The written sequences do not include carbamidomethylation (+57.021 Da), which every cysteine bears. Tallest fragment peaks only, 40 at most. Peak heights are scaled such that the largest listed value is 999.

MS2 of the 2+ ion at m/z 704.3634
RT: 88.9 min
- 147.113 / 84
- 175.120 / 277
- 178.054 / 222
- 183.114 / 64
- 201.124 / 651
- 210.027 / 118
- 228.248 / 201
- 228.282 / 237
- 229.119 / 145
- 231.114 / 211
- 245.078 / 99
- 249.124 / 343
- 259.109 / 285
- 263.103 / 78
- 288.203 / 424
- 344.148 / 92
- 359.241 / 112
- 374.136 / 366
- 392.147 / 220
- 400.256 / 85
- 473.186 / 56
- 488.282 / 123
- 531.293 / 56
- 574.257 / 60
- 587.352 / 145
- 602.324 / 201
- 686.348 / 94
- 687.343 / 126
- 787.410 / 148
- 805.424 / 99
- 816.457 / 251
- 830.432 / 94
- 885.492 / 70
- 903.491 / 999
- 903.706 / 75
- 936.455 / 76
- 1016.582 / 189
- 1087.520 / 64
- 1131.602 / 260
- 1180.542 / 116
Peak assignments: 175.120 (y1 +R) | 288.203 (y2 +I) | 531.293 (y4 +QD) | 602.324 (y5 +A) | 816.457 (y7 +LT) | 903.491 (y8 +S) | 1016.582 (y9 +I) | 1131.602 (y10 +D) | 392.147 (b3 +EFD) | 686.348 (y6-NH3) | 885.492 (y8-H2O) | 259.109 (b2-H2O) | 374.136 (b3-H2O) | 574.257 (b5-H2O) | 687.343 (b6-H2O) | 249.124 (a2) | 183.114 (int. IS-H2O) | 201.124 (int. IS) | 229.119 (int. DI) | 263.103 (int. FD)
First choice: EFDISLTAQDIR
Confidence in the match: confident, 99%
Not ruled out: none in contention
Modifications: none; Chemical formula: C61H98N16O22; Calculated mass: 1406.7042 Da; Precursor mass error: +5.7 ppm; Intensity explained: 68%; Cleavages seen: 8 of 11; Precursor neutral mass: 1406.712 Da; Order not shown by the fragments: E1-F2, L6-T7, Q9-D10

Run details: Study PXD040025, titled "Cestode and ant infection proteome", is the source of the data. Source species: Temnothorax nylanderi. Protease used: trypsin. Spectra were recorded on Q Exactive HF using HCD fragmentation.